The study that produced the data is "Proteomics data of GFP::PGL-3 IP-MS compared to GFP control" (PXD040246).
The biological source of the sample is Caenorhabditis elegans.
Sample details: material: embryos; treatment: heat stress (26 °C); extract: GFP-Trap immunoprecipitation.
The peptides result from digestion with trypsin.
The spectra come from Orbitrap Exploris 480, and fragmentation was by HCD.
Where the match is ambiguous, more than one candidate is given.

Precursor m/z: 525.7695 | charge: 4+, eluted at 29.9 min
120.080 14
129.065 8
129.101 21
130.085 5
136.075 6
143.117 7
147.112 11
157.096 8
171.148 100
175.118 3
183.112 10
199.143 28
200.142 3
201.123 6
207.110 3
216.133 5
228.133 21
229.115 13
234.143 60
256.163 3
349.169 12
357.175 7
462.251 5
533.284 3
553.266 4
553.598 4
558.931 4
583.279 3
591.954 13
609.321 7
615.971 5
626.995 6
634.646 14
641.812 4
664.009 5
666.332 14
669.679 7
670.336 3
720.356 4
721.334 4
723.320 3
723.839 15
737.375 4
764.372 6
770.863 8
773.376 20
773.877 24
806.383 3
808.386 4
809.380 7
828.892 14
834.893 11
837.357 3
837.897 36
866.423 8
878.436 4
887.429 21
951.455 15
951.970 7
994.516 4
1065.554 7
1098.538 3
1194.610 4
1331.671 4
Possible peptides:
  VVGAVEVDHEAKEQFIDSK: 0.99
Modified residues: none
Formula: C92H146N24O32
Calculated mass: 2099.0535 Da
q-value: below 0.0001
Source protein: Domain of unknown function DB domain-containing protein (CELE_Y65B4BM.3, H1ZUX7)
Location: 89-107
Organism: Caenorhabditis elegans
Fragment ions: 171.148 [a2]; 234.143 [y2]; 837.897 [y14++]; 199.143 [b2]; 773.877 [y13++ 13C]; 129.101 [y1-H2O]; 228.133 [VGA internal]; 887.429 [y15++]; 773.376 [y13++]; 723.839 [y12++]; 951.455 [y17++]; 634.646 [y17+++]; 666.332 [y11++]; 828.892 [y14-H2O++]; 120.080 [immonium F]; 591.954 [y15+++]; 229.115 [VE internal]; 349.169 [y3]; 147.112 [y1]; 129.065 [GA internal]; 866.423 [y7]; 157.096 [VG internal]; 609.321 [y5]; 357.175 [GAVE internal]; 1065.554 [y9]; 764.372 [y13-H2O++]; 201.123 [VE-CO internal]; 462.251 [y4]; 216.133 [y2-H2O]; 130.085 [y1-NH3]; 737.375 [y6]; 720.356 [y6-NH3]; 558.931 [y14+++]; 878.436 [y15-H2O++]; 1194.610 [y10]; 1331.671 [y11]; 994.516 [y8]; 533.284 [y9++]; 256.163 [b3]